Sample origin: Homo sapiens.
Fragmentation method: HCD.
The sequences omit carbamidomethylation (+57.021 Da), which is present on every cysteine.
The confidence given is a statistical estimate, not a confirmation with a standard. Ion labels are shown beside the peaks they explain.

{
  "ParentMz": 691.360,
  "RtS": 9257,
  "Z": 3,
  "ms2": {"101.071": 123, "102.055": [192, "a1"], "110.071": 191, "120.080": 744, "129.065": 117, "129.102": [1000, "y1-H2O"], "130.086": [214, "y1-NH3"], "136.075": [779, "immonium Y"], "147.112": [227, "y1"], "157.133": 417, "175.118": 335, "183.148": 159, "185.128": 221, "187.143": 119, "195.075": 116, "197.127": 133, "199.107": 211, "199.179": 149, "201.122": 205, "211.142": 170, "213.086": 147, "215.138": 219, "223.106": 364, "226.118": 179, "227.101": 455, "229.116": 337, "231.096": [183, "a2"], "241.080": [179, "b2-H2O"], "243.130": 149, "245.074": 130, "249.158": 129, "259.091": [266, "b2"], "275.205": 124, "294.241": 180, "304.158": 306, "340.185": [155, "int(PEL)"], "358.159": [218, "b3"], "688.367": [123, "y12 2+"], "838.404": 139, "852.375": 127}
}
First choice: EEVPELPLVVEDKVEGYK
Certainty: 60%
Alternatives: nothing close
Neutral mass: 2071.058 Da